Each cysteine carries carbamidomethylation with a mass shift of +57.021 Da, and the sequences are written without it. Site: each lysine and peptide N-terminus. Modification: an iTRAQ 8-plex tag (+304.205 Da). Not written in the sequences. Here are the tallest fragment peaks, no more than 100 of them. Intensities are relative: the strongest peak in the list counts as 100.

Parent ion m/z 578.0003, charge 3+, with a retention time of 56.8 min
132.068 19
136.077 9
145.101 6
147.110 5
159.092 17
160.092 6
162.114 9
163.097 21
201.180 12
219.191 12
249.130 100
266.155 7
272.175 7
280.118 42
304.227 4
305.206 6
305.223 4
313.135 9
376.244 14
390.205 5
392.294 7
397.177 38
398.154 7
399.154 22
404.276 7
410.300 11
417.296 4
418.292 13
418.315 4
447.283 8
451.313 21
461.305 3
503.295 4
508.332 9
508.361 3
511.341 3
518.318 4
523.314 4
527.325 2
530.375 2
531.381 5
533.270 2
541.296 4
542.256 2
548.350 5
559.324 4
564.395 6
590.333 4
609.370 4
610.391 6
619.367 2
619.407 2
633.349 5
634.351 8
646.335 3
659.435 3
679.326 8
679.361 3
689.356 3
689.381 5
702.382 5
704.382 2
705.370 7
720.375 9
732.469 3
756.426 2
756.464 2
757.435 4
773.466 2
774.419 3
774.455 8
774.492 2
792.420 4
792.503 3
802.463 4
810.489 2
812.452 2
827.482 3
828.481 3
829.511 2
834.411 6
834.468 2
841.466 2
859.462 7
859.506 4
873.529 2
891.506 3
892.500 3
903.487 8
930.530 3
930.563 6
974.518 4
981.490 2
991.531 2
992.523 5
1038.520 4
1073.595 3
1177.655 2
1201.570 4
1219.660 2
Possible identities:
1) LLQDVGLWISQR - fairly confident
Calculated monoisotopic mass: 1730.9986 Da
Precursor error: -11.3 ppm
Bond coverage: 9 of 11
Protein: ATP-dependent 6-phosphofructokinase (PFK, A0A445BU22)
Protein's organism: Arachis hypogaea
Neutral mass: 1730.979 Da
Peaks accounted for:
390.205,y3
503.295,y4
689.381,y5
802.463,y6
859.462,y7
1073.595,y9
418.292,b1
531.381,b2
659.435,b3
774.455,b4
873.529,b5
930.563,b6
841.466,y7-H2O
756.464,b4-H2O
757.435,b4-NH3
159.092,immonium W

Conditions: The biological source of the sample is Arachis hypogaea. Sample details: run type: fraction series; material: shell; extract: high-pH reversed-phase peptide fraction; itraq channels: mixed treatment conditions. Proteins were subjected to digestion with trypsin. The instrument used was TripleTOF 5600.